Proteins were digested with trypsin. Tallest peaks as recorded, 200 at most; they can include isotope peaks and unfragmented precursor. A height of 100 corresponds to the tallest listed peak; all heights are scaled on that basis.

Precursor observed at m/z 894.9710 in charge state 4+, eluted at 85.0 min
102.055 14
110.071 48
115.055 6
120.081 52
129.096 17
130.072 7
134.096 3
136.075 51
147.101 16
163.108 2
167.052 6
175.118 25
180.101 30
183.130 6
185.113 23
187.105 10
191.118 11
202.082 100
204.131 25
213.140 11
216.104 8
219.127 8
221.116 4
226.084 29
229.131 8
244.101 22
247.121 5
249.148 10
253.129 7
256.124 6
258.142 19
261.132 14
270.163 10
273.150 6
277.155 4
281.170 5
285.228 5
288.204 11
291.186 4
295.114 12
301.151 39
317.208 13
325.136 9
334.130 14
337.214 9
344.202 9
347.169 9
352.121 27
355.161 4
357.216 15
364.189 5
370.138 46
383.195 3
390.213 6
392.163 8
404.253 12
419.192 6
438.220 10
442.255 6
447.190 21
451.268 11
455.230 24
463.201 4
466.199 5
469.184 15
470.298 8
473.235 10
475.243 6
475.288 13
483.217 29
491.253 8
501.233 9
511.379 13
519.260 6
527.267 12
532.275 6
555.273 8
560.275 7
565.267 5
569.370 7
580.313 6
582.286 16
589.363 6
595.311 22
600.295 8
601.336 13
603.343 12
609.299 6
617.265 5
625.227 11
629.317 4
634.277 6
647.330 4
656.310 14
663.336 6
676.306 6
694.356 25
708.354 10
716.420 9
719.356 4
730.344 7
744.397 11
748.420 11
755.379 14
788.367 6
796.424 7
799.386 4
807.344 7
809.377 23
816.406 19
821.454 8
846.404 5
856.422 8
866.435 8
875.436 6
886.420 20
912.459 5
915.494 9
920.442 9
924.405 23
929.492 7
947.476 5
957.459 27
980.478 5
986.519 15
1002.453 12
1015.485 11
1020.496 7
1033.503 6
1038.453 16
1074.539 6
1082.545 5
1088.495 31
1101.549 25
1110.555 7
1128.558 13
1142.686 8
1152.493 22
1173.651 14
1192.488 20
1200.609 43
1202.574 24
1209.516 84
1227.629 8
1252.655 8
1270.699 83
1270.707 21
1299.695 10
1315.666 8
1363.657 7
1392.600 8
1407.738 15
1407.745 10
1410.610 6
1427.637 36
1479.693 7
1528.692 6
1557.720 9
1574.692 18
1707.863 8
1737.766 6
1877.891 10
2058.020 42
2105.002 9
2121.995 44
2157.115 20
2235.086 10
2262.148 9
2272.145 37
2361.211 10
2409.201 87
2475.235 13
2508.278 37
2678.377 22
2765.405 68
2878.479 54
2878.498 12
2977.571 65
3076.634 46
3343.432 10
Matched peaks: y2 +GK 204.131 | y4 +SL 404.253 | y5 +A 475.288 | y6 +Q 603.343 | y7 +L 716.420 | y12 1173.651 | y13 +P 1270.699 | y14 +H 1407.745 | y20 2058.020 | y21 +V 2157.115 | y22 +D 2272.145 | y23 +H 2409.201 | y24 +V 2508.278 | y26 +GI 2678.377 | y27 +S 2765.405 | y28 +I 2878.498 | y29 +V 2977.571 | y30 +V 3076.634 | b5 501.233 | b6 +V 600.295 | y2-17 187.105 | b2-18 226.084 | b4-18 370.138 | b5-18 483.217 | b6-18 582.286 | a1 102.055 | a5 473.235 | int(SGL) 258.142 | int(SGLV) 357.216 | int(PGGETL) 555.273 | H immonium 110.071 | Y immonium 136.075
Possible identities:
1. ENSGLVVISGIVHDVSGYITEHPGGETLLQASLGK (very strong)
PTMs: none
Elemental formula: C157H254N42O53
Theoretical neutral mass: 3575.8471 Da
Share of listed intensity explained: 33%
Cleavages seen: 18 of 34